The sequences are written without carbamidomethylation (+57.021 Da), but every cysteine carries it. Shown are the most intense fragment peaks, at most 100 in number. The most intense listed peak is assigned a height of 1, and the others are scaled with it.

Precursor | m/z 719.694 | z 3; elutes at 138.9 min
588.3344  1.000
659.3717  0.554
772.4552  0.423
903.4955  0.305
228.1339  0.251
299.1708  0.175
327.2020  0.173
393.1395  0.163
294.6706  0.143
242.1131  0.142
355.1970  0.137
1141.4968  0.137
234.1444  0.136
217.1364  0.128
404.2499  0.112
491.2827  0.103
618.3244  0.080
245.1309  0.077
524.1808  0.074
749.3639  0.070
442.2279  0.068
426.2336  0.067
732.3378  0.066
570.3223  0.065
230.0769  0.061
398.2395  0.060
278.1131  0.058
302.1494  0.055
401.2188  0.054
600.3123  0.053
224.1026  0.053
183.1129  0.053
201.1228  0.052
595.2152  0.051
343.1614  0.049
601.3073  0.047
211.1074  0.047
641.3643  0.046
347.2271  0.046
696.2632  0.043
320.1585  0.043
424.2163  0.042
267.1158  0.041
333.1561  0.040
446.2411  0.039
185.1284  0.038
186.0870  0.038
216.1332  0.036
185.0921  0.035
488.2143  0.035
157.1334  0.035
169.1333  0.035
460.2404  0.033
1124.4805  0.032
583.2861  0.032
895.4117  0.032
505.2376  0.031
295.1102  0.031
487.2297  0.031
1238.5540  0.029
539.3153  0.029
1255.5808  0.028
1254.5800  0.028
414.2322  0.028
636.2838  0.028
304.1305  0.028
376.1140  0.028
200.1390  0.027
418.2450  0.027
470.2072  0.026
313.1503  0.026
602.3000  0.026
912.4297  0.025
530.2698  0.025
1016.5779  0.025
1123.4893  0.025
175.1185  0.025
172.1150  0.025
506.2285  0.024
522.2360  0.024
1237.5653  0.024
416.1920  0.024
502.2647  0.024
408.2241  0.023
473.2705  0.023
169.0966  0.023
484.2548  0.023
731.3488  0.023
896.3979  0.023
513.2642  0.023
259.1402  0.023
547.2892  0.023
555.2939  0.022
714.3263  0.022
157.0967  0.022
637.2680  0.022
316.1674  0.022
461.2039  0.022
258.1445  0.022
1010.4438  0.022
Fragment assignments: 234.14 -> y2; 347.23 -> y3; 404.25 -> y4; 491.28 -> y5; 588.33 -> y6; 294.67 -> y6(2+); 659.37 -> y7; 772.46 -> y8; 903.50 -> y9; 1016.58 -> y10; 228.13 -> b2; 299.17 -> b3; 446.24 -> b4; 547.29 -> b5; 618.32 -> b6; 749.36 -> b7; 912.43 -> b8; 1141.50 -> b10; 1254.58 -> b11; 216.13 -> y2-18; 473.27 -> y5-18; 570.32 -> y6-18; 641.36 -> y7-18; 211.11 -> b2-17; 600.31 -> b6-18; 731.35 -> b7-18; 732.34 -> b7-17; 1123.49 -> b10-18; 1124.48 -> b10-17; 1237.57 -> b11-17; 200.14 -> a2; 418.25 -> a4; 157.10 -> internal-PS-28; 157.13 -> internal-LA-28; 169.10 -> internal-AP; 183.11 -> internal-LS-18; 185.09 -> internal-PS; 185.13 -> internal-LA; 186.09 -> internal-NA; 201.12 -> internal-LS; 217.14 -> internal-LM-28; 224.10 -> internal-PSG-18; 230.08 -> internal-ND; 242.11 -> internal-PSG; 245.13 -> internal-LM; 258.14 -> internal-SGL; 267.12 -> internal-MY-28; 278.11 -> internal-YN; 295.11 -> internal-MY; 302.15 -> internal-AFT-18; 304.13 -> internal-TAM; 313.15 -> internal-APSG; 316.17 -> internal-MLA; 320.16 -> internal-AFT; 333.16 -> internal-NAF; 343.16 -> internal-NDL; 355.20 -> internal-PSGL; 393.14 -> internal-YND; 442.23 -> internal-PSGLS; 524.18 -> internal-MYND; 1255.58 -> b11+i
Ranked matches:
1) LNAFTAMYNDLMLAPSGLSK	99%
Modified residues: none; Chemical formula: C96H153N23O29S2; Protein match: Alkylhydroperoxidase AhpD family core domain protein (SPO3757, Q5LM06); Species: Ruegeria pomeroyi; Neutral mass: 2156.060 Da

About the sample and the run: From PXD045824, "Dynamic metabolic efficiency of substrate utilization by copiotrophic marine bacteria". Organisms in this study: Alteromonas macleodii and Ruegeria pomeroyi DSS-3. Recorded for this sample: strain: DSS-3; material: cells; medium: acetate. Enzyme: trypsin. Acquired on Orbitrap Fusion.